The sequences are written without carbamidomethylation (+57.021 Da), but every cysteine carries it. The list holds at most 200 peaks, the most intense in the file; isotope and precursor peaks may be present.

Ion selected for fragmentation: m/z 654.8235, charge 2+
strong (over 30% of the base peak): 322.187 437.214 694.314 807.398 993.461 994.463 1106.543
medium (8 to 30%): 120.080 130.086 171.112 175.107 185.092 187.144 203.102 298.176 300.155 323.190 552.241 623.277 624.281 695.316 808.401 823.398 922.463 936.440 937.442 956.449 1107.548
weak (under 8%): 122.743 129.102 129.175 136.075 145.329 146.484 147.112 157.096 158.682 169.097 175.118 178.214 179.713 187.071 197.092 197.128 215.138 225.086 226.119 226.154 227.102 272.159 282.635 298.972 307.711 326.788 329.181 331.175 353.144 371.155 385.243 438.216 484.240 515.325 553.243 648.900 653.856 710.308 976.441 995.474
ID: TTIGEIAAN(deam)DFR (confidence 99%)
Mods: deamidation on N9 | Molecular formula: C56H89N15O21 | Error: -2.5 ppm | Bond coverage: 10 of 11 | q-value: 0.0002 | From protein: Hemerythrin HHE cation binding domain protein (Fjoh_4057, A5FCK3) | Protein's organism: Flavobacterium johnsoniae | Order not shown by the fragments: none
Explained peaks: 120.08 (Imm-F) | 171.11 (int. IG) | 175.11 (a2) | 175.12 (y1) | 185.09 (b2-H2O) | 187.07 (int. GE) | 187.14 (int. TI-CO) | 197.13 (int. TI-H2O) | 203.10 (b2) | 215.14 (int. TI) | 272.16 (int. TIG) | 298.18 (b3-H2O) | 300.16 (int. IGE) | 322.19 (y2) | 323.19 (y2 13C) | 437.21 (y3) | 438.22 (y3 13C) | 484.24 (b5-H2O) | 552.24 (y4) | 553.24 (y4 13C) | 623.28 (y5) | 624.28 (y5 13C) | 694.31 (y6) | 695.32 (y6 13C) | 807.40 (y7) | 808.40 (y7 13C) | 936.44 (y8) | 937.44 (y8 13C) | 976.44 (y9-NH3) | 993.46 (y9) | 994.46 (y9 13C) | 995.47 (y9 13C2) | 1106.54 (y10) | 1107.55 (y10 13C)

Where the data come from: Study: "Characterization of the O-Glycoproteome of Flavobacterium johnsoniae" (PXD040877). Taxon: Flavobacterium johnsoniae UW101. Conditions of this sample: strain: UW101; extract: SDS-PAGE gel bands, trypsin digest. Protease used: trypsin. These spectra were measured on Orbitrap Fusion Lumos.